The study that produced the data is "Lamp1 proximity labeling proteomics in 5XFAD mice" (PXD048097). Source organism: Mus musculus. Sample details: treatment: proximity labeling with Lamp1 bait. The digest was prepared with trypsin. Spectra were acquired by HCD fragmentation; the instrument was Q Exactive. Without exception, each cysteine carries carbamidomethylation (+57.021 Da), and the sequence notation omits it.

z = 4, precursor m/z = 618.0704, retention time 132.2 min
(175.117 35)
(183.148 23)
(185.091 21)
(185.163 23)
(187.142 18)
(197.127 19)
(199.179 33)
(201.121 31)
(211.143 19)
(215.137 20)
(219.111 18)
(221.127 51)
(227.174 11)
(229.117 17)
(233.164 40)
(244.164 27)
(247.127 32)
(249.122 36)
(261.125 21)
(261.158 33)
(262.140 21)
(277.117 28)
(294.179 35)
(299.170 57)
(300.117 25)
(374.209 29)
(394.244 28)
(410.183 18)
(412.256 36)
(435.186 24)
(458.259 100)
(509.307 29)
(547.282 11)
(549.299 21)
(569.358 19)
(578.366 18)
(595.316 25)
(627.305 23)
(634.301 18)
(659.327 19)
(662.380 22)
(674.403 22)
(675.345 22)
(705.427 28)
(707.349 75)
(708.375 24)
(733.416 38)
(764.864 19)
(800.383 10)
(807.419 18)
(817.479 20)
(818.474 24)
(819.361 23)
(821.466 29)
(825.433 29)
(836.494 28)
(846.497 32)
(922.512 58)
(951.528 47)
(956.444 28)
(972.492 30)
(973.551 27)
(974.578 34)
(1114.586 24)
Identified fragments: y4 at 458.259 | y12(2+) at 707.349 | b3 at 299.170 | y8 at 951.528 | b4 at 412.256 | b5 at 509.307 | b7-H2O at 705.427 | y7 at 836.494 | b4-H2O at 394.244 | y5 at 595.316 | internal DPS at 300.117 | internal TFAD at 435.186 | y9 at 1114.586 | y2 at 262.140 | y13(2+) at 764.864 | y14(2+) at 800.383
ID: QGLLPLTFADPSDYN[Deamidated]KIHPVDK [98%]
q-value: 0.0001
From protein: Aconitate hydratase, mitochondrial (Aco2, Q99KI0)
Taxon: Mus musculus
Observed mass: 2468.252 Da